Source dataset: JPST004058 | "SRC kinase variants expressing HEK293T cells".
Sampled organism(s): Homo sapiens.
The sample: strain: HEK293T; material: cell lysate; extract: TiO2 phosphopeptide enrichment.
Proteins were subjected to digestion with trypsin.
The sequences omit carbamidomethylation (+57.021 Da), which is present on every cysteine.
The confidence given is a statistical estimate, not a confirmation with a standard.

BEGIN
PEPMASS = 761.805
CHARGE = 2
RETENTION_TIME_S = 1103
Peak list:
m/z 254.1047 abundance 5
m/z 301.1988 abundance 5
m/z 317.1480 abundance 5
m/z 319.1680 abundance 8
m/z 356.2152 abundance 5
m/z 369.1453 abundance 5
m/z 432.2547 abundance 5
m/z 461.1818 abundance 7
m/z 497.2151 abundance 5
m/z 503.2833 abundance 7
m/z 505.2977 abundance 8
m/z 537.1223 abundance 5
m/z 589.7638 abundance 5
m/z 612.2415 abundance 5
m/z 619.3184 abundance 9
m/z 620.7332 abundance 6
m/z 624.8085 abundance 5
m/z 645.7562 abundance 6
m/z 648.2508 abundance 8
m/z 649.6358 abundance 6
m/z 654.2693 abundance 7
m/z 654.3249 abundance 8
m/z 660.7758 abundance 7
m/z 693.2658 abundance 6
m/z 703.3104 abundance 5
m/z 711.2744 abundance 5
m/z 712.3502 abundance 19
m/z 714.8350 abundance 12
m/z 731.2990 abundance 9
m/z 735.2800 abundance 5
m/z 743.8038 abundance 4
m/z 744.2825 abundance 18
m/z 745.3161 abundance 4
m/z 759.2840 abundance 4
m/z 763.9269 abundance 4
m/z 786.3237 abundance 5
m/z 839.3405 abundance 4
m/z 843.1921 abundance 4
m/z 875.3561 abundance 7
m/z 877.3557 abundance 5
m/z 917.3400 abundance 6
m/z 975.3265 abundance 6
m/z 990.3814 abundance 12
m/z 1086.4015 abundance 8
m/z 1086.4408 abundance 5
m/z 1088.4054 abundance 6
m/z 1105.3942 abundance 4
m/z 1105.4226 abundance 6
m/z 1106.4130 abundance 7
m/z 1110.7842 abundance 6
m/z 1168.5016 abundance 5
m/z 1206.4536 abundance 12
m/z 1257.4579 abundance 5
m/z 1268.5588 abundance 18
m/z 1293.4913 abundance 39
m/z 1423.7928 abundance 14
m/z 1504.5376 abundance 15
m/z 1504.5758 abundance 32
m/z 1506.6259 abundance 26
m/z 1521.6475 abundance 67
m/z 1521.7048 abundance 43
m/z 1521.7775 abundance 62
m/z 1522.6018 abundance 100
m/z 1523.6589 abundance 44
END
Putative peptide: TQSTDDEY(+79.97)ALDGK
Estimated confidence: 90%
Modified residues: phosphorylation on Y8 | Calculated mass: 1521.5872 Da | Matched intensity: 25% | Cleavages seen: 7 of 12 | Protein match: Rho GTPase-activating protein 5 (ARHGAP5, Q13017) | Taxon: Homo sapiens | Residues whose order the peaks leave open: E7-Y8, A9-K13
Marked peaks:
503.2833  y5
875.3561  y7
990.3814  y8
1105.4226  y9
1206.4536  y10
1293.4913  y11
711.2744  y12++
317.1480  b3
648.2508  b6
759.2840  b7-H2O
1522.6018  prec